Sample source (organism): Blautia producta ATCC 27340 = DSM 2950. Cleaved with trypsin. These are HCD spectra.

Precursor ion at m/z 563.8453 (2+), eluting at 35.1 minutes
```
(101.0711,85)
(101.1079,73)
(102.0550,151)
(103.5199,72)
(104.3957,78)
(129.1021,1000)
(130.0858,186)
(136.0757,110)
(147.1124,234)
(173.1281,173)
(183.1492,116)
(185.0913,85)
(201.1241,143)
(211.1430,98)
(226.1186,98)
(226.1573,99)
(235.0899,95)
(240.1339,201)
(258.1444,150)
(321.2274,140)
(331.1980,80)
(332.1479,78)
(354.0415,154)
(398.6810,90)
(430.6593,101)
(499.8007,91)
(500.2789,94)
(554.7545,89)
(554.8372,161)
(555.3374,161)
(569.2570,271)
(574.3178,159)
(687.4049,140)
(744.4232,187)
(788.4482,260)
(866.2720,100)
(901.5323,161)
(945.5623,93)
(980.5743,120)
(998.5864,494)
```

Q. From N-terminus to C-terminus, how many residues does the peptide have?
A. A total of 10 residues.

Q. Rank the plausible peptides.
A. KPLTLAQVEK (prob. 99%)

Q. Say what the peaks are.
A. 147.1124 = y1 +K | 574.3178 = y5 | 687.4049 = y6 +L | 788.4482 = y7 +T | 901.5323 = y8 +L | 998.5864 = y9 +P | 499.8007 = y9++ | 226.1573 = b2 +KP | 980.5743 = b9 | 129.1021 = y1-H2O | 130.0858 = y1-NH3 | 258.1444 = y2-H2O | 321.2274 = b3-H2O | 101.1079 = a1 | 554.8372 = prec-H2O++ | 183.1492 = internal-PL-CO | 211.1430 = internal-PL | 101.0711 = immonium Q | 102.0550 = immonium E | 555.3374 = prec-H2O++ 13C

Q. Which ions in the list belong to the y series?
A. y1, y5, y6, y7, y8 and y9.

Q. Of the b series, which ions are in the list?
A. b2 and b9.

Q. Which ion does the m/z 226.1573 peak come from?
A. Peak m/z 226.1573 -> b2: the first 2 residues (KP), charge 1+.